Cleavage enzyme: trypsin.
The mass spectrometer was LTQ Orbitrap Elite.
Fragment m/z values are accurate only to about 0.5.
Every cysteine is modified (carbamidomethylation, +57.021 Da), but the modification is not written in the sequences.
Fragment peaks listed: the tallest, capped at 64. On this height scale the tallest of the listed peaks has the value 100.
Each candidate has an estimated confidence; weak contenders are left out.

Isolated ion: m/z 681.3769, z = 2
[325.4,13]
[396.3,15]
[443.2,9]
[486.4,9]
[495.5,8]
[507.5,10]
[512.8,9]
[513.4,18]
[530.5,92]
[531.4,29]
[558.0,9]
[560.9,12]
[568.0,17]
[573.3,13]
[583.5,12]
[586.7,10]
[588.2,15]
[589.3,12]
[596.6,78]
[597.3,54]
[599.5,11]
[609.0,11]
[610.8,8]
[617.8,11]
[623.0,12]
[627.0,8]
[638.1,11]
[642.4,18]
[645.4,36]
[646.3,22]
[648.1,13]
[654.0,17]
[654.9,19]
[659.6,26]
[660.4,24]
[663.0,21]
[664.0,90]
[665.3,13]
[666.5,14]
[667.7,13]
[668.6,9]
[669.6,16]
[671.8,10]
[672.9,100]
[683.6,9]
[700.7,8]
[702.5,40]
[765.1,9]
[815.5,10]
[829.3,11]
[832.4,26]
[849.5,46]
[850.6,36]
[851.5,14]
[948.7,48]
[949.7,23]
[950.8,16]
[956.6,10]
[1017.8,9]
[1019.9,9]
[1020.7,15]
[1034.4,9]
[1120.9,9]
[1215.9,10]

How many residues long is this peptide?
Peptide length = 14 residues.

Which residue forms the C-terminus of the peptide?
K (lysine).

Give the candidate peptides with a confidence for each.
GIATAVFGDPSKAK
Confidence in the match: 99%

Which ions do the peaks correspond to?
{"b5-H2O": 396.3, "b6": 513.4, "y5": 530.5, "y5 isotope": 531.4, "y11^2": 560.9, "y12^2": 596.6, "b7-H2O": 642.4, "y6": 645.4, "y7": 702.5, "b9": 832.4, "y8": 849.5, "y9": 948.7, "y9 isotope": 949.7}

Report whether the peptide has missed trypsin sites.
1 missed, following K12.

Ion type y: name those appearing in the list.
y5, y6, y7, y8, y9, y11 and y12.